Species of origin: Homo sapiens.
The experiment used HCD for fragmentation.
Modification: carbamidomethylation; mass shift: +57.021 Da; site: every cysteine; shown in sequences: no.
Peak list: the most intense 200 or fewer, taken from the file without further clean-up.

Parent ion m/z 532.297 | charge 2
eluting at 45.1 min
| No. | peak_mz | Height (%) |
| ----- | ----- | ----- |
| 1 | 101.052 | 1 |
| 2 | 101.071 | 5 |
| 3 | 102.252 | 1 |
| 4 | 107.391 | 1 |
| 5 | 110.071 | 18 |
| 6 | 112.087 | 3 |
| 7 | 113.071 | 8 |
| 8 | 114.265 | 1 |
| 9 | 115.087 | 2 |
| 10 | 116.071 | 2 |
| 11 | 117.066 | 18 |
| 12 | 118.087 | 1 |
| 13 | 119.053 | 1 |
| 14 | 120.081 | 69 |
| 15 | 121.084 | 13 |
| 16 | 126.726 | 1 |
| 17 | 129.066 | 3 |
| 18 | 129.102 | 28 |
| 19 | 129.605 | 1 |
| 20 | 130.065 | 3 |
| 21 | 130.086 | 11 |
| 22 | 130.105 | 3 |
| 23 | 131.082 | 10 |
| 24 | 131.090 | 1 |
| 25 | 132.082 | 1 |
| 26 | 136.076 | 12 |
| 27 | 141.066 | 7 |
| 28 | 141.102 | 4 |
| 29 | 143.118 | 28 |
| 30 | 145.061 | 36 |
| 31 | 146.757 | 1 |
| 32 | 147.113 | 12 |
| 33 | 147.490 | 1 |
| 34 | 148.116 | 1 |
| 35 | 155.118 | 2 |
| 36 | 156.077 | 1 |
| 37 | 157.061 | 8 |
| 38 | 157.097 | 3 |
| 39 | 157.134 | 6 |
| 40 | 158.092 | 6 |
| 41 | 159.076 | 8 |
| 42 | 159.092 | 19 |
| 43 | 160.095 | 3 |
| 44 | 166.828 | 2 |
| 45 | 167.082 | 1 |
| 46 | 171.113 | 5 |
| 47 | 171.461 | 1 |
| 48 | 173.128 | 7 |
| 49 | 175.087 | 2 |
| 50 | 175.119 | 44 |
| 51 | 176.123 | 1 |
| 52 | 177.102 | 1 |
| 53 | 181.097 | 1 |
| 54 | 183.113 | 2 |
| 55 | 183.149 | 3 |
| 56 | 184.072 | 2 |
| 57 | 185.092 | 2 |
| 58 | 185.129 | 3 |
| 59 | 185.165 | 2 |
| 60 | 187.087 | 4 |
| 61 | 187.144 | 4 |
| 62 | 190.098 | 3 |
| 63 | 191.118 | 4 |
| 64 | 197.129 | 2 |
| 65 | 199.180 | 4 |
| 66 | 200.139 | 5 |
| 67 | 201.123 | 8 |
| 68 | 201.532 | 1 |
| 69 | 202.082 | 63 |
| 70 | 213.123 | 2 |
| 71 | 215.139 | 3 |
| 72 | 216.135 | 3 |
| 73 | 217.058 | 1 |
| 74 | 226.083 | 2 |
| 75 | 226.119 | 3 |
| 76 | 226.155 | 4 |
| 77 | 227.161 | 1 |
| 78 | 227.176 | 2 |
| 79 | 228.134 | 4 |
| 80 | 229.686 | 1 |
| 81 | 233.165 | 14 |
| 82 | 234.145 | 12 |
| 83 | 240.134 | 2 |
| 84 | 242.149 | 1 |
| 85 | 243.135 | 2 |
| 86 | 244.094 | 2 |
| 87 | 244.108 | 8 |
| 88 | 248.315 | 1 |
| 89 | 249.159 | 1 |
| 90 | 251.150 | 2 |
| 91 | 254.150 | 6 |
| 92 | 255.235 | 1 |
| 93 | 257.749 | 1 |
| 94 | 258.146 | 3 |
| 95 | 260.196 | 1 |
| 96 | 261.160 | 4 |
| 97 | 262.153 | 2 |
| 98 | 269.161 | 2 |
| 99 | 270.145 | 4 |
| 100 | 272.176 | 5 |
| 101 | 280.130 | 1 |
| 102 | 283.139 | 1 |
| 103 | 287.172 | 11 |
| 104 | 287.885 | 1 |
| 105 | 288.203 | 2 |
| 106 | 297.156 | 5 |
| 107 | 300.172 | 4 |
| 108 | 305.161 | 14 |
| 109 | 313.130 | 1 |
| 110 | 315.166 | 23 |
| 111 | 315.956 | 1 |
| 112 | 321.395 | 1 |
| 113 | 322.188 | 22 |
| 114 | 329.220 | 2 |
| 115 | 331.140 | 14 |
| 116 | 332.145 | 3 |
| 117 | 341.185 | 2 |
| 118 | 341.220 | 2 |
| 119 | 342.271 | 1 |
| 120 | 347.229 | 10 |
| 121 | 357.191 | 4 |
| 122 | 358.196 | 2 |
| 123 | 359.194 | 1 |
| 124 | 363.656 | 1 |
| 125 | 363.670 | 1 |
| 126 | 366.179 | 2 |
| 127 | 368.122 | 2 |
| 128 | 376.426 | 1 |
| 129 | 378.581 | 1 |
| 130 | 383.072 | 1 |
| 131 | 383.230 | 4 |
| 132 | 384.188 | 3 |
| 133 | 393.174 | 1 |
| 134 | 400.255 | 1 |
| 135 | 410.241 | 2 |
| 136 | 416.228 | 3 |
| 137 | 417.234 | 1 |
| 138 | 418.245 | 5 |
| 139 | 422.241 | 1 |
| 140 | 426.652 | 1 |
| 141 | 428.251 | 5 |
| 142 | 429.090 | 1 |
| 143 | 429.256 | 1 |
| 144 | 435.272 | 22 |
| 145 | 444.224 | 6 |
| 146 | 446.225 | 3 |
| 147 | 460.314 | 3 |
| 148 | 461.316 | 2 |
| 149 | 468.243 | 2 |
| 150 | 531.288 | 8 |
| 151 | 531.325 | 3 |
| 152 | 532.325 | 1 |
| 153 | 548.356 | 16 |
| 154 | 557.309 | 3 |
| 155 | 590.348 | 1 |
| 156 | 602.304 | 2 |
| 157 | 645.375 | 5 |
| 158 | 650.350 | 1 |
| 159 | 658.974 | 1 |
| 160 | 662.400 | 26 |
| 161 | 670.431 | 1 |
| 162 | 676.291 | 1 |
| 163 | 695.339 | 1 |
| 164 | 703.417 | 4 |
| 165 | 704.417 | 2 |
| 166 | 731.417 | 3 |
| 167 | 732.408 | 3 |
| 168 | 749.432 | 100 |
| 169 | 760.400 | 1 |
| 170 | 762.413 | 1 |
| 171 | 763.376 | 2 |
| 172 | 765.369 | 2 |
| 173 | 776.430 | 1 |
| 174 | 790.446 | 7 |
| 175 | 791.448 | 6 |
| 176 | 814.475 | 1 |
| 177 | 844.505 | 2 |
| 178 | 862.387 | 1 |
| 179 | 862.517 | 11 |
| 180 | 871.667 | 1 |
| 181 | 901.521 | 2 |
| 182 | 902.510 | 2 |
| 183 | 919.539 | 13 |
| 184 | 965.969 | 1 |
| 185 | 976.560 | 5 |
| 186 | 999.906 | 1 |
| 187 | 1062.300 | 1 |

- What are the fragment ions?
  [(175.12, "y1"), (322.19, "y2"), (435.27, "y3"), (548.36, "y4"), (662.40, "y5"), (749.43, "y6"), (862.52, "y7"), (919.54, "y8"), (976.56, "y9"), (145.06, "b2"), (202.08, "b3"), (315.17, "b4"), (158.09, "y1-NH3"), (305.16, "y2-NH3"), (418.25, "y3-NH3"), (645.38, "y5-NH3"), (731.42, "y6-H2O"), (732.41, "y6-NH3"), (844.51, "y7-H2O"), (901.52, "y8-H2O"), (902.51, "y8-NH3"), (184.07, "b3-H2O"), (297.16, "b4-H2O"), (384.19, "b5-H2O"), (117.07, "a2"), (287.17, "a4"), (143.12, "int GL-CO"), (171.11, "int GL"), (173.13, "int LS-CO"), (183.11, "int LS-H2O"), (199.18, "int LL-CO"), (200.14, "int NL-CO"), (201.12, "int LS"), (227.18, "int LL"), (228.13, "int NL"), (233.17, "int LF-CO"), (240.13, "int GLS-H2O"), (258.15, "int GLS"), (261.16, "int LF"), (341.22, "int NLL"), (428.25, "int LSNL"), (112.09, "immonium R-NH3"), (120.08, "immonium F"), (121.08, "immonium F isotope"), (176.12, "y1 isotope"), (429.26, "int LSNL isotope")]

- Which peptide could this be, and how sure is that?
  SGGLSNLLFR (0.99)

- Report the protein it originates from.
  Choline/ethanolamine kinase (CHKB, Q9Y259), residues 75 to 84.

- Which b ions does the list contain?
  b2, b3 and b4.

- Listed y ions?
  y1, y2, y3, y4, y5, y6, y7, y8 and y9.

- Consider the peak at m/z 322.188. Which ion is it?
  Peak m/z 322.188 -> y2: the last 2 residues (FR), charge 1+.